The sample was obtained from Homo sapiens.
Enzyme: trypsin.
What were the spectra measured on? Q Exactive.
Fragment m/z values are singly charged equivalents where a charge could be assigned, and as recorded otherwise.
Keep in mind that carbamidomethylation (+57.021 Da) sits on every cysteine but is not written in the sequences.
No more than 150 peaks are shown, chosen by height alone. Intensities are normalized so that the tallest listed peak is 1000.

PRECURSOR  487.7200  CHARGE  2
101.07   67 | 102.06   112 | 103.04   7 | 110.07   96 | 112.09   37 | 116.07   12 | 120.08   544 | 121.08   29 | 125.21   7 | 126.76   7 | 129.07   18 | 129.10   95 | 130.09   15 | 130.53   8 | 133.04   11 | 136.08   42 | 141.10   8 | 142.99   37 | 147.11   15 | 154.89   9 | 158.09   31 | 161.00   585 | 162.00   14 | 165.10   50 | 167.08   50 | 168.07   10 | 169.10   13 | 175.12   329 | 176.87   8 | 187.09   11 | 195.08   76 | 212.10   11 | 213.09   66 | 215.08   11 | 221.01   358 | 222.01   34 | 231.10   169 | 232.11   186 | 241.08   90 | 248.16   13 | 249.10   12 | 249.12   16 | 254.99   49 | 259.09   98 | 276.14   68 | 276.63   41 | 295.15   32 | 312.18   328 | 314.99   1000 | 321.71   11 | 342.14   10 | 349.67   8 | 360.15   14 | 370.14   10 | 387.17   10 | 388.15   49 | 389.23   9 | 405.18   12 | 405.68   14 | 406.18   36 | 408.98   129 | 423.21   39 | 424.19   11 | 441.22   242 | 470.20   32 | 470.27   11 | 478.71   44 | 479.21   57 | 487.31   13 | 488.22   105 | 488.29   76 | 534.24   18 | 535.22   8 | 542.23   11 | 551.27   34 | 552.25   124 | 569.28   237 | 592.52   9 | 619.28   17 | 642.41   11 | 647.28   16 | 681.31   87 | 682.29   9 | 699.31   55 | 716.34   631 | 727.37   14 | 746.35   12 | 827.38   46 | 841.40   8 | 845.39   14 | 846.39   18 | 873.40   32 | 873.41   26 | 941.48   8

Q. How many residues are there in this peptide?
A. 7 residues.

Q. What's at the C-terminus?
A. It is arginine (R).

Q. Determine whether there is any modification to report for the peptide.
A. No modification to report.

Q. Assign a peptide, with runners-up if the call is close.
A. {"EEFQEHR": "99%"}

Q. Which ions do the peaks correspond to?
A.
- y5, 716.34
- immonium F, 120.08
- y1, 175.12
- y2, 312.18
- y3, 441.22
- y4, 569.28
- a2, 231.10
- y4-NH3, 552.25
- a1, 102.06
- b2, 259.09
- immonium H, 110.07
- b2-H2O, 241.08
- y4-H2O++, 276.14
- immonium Q, 101.07
- y5-NH3, 699.31
- b3-H2O, 388.15
- y6-H2O, 827.38
- parent-H2O++, 478.71
- y4-NH3++, 276.63
- y3-H2O, 423.21
- immonium R-NH3, 112.09
- y4-H2O, 551.27
- y2-NH3, 295.15
- y1-NH3, 158.09
- immonium F M+1, 121.08
- y6, 845.39
- int. EFQ, 405.18
- y3-NH3, 424.19
- int. FQEH, 542.23
- int. EFQ-H2O, 387.17
- y5-H2O++, 349.67